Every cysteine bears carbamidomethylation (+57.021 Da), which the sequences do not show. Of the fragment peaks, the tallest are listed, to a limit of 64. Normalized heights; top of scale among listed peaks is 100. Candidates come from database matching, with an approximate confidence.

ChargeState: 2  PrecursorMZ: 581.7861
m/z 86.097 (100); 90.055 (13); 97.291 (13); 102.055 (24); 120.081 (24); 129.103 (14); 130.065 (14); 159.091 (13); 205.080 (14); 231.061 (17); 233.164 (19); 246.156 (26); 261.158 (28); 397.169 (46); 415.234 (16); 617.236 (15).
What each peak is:
imm. L/I 86.10
y1 90.06
imm. E 102.06
imm. F 120.08
y2 205.08
int. DD 231.06
a2 233.16
b2 261.16
b4-H2O 415.23
y6 617.24
Possible sequences:
* FLATLPAEDDA | probable, 90%
Calculated mass: 1161.5554 Da
Share of listed intensity explained: 68%
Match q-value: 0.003
Protein match: Diguanylate receptor protein dgrA (dgrA, A0A0H3C8I1)
Residues: 108-118
Taxon: Caulobacter vibrioides
Order not fixed by the main ion series: F1-L2, A3-L5, P6-D9

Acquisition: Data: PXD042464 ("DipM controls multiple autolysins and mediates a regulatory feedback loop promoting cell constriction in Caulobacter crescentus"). Species: Caulobacter vibrioides. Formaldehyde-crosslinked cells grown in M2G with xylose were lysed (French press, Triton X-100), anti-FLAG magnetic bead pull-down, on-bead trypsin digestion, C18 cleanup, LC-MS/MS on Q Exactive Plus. Experimental condition: strain: NA1000 derivative; material: cells; extract: anti-FLAG co-immunoprecipitation after formaldehyde crosslinking. Digestion protease: trypsin. Instrument and fragmentation method: Q Exactive Plus, HCD.